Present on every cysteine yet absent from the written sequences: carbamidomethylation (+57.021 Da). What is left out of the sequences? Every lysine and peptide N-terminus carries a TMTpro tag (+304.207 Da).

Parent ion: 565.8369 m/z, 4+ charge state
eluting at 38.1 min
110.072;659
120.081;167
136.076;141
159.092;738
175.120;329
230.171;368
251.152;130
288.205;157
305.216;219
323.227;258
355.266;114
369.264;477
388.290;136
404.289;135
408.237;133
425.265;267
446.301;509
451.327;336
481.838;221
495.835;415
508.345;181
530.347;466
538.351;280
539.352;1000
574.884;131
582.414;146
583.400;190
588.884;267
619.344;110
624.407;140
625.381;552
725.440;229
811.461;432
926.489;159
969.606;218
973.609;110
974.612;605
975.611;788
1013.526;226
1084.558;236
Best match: KPGVSVASDWSIHLR
Probability: 99%
Not ruled out: none found
Modifications: only the fixed ones
Elemental formula: C90[13C]14H168N24[15N]4O27
Mass error: +8.8 ppm
Explained intensity: 65%
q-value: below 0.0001
Precursor neutral mass: 2259.318 Da
Residues the ladder does not order: P2-G3
Interpreted peaks: 539.352: b5²⁺; 159.092: immonium W; 110.072: immonium H; 625.381: y5; 446.301: b3²⁺; 369.264: b1²⁺; 530.347: b5-H2O²⁺; 811.461: y6; 495.835: b4²⁺; 175.120: y1; 538.351: y4; 425.265: y3; 588.884: b6²⁺; 1084.558: y9; 725.440: b9²⁺; 1013.526: y8; 305.216: cleaved tag; 926.489: y7; 288.205: y2; 624.407: b7²⁺; 408.237: y3-NH3; 251.152: int. IH

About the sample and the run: Source species: Mus musculus. Sample details: material: medial prefrontal cortex. For digestion, trypsin was used. The spectra were recorded on Orbitrap Fusion Lumos.